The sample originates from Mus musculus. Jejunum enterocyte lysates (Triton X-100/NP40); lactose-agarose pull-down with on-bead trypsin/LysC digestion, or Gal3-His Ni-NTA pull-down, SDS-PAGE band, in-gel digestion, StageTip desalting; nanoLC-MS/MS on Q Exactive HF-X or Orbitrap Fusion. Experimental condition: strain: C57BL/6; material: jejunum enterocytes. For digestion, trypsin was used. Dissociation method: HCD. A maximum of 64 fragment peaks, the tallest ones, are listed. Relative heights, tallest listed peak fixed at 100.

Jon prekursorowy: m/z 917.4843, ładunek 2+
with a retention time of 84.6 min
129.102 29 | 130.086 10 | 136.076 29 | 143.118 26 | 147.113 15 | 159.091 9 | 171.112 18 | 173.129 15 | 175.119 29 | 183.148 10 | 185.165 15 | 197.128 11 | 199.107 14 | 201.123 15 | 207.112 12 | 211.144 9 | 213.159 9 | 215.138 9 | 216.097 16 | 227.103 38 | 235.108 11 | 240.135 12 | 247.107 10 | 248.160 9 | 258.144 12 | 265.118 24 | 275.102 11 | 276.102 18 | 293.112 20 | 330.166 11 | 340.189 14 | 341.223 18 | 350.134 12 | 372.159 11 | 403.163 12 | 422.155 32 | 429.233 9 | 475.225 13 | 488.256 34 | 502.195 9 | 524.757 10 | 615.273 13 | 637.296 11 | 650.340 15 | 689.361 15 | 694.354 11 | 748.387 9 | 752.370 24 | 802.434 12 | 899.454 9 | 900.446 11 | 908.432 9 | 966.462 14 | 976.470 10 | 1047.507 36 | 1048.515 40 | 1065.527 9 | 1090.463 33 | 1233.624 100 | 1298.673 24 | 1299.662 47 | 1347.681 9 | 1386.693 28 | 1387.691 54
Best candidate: LVQM[Oxidation]IPAVVDGEFFPR
Est. probability: 99%
Modifications: oxidation on M4
Calculated monoisotopic mass: 1832.9495 Da
Precursor error: +2.5 ppm
Explained intensity: 29%
Cleavages seen: 8 of 15
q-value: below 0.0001
Species: Mus musculus
Residues the ladder does not order: L1-V2, P6-A7, V9-D10, G11-P15
Explained peaks: 175.119 -> y1; 185.165 -> a2; 213.159 -> b2; 341.223 -> b3; 475.225 -> y8-NH3^2; 488.256 -> b4; 524.757 -> y9-NH3^2; 752.370 -> y6; 966.462 -> y8; 1047.507 -> y9-H2O; 1048.515 -> y9-NH3; 1065.527 -> y9; 1233.624 -> y11